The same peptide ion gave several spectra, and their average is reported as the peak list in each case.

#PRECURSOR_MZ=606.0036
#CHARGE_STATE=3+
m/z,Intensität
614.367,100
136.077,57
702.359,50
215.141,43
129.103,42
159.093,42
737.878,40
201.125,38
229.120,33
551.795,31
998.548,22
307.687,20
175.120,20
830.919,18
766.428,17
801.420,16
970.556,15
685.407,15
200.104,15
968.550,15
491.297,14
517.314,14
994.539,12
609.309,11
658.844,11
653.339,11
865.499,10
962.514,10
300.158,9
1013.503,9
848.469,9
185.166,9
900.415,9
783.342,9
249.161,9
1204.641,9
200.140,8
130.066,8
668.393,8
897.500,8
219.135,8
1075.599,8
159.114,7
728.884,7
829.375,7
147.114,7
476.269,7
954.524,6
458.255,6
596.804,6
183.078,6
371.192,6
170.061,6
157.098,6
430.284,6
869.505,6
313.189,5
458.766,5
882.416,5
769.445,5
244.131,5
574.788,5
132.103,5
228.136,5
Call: VEAAIKELNYAPSALAR
Estimated confidence: 0.99
Theoretical neutral mass: 1814.9890 Da
Backbone bonds with an ion: 12 of 16
Taxon: Escherichia coli
Order taken from the database: V1-E2, I5-K6, A14-A16
Assignments: immonium Y 136.08, y1 175.12, a2 201.13, b2 229.12, b3 300.16, y6^2 307.69, b4 371.19, y4 430.28, b9-17^2 476.27, y5 517.31, y6 614.37, y7 685.41, y8 848.47, y9 962.51, b9 968.55, y10 1075.60, y11 1204.64

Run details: The origin of the sample is Escherichia coli. Fragmented by HCD.